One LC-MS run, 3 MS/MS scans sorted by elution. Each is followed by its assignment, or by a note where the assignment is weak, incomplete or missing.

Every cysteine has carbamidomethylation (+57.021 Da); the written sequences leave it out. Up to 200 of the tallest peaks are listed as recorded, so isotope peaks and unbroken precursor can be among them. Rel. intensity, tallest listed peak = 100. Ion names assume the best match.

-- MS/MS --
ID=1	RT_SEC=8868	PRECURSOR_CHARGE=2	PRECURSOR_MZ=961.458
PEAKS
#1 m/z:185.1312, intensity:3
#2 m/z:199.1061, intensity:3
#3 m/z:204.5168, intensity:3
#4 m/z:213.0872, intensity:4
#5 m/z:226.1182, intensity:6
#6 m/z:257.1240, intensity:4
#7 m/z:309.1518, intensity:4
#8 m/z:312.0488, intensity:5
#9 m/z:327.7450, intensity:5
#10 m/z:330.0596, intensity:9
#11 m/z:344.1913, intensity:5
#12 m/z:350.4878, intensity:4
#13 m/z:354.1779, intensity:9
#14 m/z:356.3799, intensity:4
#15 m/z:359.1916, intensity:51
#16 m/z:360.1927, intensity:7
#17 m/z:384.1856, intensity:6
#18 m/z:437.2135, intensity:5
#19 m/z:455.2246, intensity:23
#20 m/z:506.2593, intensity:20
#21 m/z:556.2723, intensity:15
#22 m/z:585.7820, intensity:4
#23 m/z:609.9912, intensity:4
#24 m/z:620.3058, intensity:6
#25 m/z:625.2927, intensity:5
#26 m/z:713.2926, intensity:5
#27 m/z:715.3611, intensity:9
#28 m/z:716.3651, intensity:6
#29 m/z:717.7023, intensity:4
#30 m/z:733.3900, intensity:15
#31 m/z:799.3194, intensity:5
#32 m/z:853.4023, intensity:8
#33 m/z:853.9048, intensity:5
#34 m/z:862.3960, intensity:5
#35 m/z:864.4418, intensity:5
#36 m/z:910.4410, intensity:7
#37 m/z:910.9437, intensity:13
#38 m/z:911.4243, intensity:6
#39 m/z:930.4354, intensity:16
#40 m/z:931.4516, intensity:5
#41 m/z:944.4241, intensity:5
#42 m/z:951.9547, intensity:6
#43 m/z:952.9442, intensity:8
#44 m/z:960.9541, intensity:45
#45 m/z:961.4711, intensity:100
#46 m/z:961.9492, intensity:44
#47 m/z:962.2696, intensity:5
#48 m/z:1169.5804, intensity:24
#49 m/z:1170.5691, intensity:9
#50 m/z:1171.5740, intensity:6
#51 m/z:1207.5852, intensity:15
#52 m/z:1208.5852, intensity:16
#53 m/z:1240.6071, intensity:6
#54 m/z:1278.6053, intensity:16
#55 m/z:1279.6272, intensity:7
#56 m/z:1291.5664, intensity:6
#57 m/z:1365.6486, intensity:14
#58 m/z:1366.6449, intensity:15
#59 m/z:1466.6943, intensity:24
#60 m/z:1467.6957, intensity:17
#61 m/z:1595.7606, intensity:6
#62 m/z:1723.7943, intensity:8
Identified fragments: 359.1916: y3, 506.2593: y4, 620.3058: y5, 733.3900: y6, 864.4418: y7, 1207.5852: y10, 1278.6053: y11, 1365.6486: y12, 1466.6943: y13, 910.4410: y16 2+, 199.1061: b2, 455.2246: b4, 556.2723: b5, 853.4023: y15-NH3 2+, 309.1518: b3-H2O, 437.2135: b4-H2O, 625.2927: b6-H2O, 911.4243: b9-H2O, 951.9547: p-H2O 2+, 960.9541: p 2+, 213.0872: int(PD), 226.1182: int(PQ), 257.1240: int(QQ), 354.1779: int(PQQ), 360.1927: y3 isotope, 853.9048: y15-NH3 2+ isotope, 910.9437: y16 2+ isotope, 1208.5852: y10 isotope, 1366.6449: y12 isotope, 1467.6957: y13 isotope
ID: TPQQTSASQQMLNFPDK selected as M+1
Estimated probability: 0.90
Other contenders: none close
Calculated monoisotopic mass: 1919.9047 Da; Organism: Homo sapiens; Stretches of unproven order: S8-Q10, P15-K17

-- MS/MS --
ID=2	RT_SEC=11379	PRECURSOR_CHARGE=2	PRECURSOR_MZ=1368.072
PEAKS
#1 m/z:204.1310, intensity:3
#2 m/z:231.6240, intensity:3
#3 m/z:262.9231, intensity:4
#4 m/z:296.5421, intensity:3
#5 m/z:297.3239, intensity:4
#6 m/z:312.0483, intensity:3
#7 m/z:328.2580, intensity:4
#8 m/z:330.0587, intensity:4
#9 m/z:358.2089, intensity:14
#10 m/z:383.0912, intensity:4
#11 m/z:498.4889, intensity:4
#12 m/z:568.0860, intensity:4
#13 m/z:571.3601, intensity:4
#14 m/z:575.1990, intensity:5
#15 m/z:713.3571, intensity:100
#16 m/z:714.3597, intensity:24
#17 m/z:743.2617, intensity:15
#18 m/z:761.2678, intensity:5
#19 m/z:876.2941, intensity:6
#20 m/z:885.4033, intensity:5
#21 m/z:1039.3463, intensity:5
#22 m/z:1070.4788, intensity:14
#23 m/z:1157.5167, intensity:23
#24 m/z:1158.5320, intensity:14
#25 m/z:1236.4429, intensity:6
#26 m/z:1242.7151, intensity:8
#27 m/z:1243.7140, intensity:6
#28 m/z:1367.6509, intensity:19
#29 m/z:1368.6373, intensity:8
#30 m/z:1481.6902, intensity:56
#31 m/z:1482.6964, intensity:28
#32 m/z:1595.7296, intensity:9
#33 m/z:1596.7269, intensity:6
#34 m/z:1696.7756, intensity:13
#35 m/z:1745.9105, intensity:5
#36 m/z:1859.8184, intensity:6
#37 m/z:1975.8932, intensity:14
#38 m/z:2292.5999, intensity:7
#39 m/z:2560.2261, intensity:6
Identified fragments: 358.2089: y3, 713.3571: y7, 885.4033: y9, 1070.4788: y11, 1157.5167: y12, 1481.6902: y15, 1595.7296: y16, 1696.7756: y17, 1859.8184: y18, 575.1990: b5, 761.2678: b6, 876.2941: b7, 1039.3463: b8, 743.2617: b6-H2O, 1236.4429: b10-H2O, 714.3597: y7 isotope, 1482.6964: y15 isotope, 1596.7269: y16 isotope
ID: N(deam)DQDTWDYTNPNLSGQGDPGSNPNK
Estimated probability: 0.80
Other contenders: NDQ(deam)DTWDYTNPNLSGQGDPGSNPNK, probability 0.10
Organism: Homo sapiens

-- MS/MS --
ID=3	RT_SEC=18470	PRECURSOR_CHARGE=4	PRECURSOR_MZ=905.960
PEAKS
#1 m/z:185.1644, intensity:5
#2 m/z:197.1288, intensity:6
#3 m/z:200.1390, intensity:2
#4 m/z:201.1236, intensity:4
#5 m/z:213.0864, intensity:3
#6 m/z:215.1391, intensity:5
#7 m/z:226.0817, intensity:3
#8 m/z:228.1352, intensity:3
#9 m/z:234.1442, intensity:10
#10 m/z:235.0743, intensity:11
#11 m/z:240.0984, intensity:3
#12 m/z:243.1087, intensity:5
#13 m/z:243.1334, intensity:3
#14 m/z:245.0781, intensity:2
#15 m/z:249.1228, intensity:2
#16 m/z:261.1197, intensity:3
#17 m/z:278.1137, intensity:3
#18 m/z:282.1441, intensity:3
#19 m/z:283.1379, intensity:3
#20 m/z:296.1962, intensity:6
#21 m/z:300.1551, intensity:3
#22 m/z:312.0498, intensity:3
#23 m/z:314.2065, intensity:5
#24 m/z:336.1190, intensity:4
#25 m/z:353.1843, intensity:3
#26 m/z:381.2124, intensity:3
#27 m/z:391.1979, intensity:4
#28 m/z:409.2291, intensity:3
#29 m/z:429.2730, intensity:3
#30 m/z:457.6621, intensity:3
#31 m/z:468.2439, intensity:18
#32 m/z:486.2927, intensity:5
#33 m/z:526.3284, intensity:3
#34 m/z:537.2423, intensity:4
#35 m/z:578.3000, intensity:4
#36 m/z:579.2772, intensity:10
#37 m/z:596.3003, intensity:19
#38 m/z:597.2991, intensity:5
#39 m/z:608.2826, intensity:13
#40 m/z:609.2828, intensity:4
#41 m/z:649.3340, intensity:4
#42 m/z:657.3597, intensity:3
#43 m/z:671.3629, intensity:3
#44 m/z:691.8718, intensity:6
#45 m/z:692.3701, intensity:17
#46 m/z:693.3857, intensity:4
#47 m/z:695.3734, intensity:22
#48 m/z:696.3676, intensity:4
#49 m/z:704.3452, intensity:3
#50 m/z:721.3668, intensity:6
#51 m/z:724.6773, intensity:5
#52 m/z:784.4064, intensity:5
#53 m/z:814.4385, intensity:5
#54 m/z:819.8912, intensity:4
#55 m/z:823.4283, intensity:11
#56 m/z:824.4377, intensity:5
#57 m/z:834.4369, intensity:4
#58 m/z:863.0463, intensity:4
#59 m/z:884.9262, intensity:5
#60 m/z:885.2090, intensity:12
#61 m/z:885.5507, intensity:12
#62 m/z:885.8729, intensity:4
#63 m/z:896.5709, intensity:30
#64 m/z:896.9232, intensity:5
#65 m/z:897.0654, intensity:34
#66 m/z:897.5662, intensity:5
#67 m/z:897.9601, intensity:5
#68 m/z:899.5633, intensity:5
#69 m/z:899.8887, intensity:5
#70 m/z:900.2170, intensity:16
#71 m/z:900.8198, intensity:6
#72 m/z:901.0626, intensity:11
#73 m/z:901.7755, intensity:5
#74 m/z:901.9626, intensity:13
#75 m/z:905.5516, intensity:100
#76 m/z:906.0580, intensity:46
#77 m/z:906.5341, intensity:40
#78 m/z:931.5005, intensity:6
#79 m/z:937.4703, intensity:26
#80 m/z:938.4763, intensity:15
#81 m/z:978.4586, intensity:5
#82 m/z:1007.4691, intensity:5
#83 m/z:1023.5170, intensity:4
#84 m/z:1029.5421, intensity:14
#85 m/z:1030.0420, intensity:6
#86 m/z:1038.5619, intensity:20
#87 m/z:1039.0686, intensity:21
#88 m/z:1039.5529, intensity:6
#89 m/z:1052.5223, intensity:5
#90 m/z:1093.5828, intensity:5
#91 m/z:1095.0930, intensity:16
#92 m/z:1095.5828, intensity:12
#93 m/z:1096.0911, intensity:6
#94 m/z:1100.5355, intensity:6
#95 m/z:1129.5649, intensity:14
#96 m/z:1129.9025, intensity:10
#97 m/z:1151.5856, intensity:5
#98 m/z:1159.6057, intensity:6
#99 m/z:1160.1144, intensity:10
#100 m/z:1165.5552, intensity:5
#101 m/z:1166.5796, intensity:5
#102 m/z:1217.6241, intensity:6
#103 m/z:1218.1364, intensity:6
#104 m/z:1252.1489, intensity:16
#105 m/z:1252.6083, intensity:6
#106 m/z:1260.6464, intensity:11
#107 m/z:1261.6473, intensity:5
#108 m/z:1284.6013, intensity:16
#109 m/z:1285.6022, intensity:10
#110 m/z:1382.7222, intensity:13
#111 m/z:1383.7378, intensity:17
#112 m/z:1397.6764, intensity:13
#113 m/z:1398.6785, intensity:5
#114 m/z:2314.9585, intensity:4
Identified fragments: 234.1442: y2, 381.2124: y3, 468.2439: y4, 596.3003: y5, 695.3734: y6, 823.4283: y7, 937.4703: y8, 1100.5355: y9, 228.1352: b2, 649.3340: b11 2+, 1038.5619: b18 2+, 1095.0930: b19 2+, 1159.6057: b20 2+, 1260.6464: b22 2+, 1129.5649: b29 3+, 579.2772: y5-NH3, 693.3857: b6-NH3, 1029.5421: b18-H2O 2+, 200.1390: a2, 296.1962: int(LLS-H2O), 314.2065: int(LLS), 597.2991: y5 isotope, 824.4377: y7 isotope, 938.4763: y8 isotope, 1030.0420: b18-H2O 2+ isotope, 1039.0686: b18 2+ isotope, 1129.9025: b29 3+ isotope, 1160.1144: b20 2+ isotope
ID: LNQQLLSKDEQLLHLSSQLEDSYNQVQSFSK selected as M+1
Estimated probability: 0.75
Other contenders: none close

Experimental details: Sampled organism(s): Homo sapiens. Digestion was done with trypsin. The fragments were produced by HCD.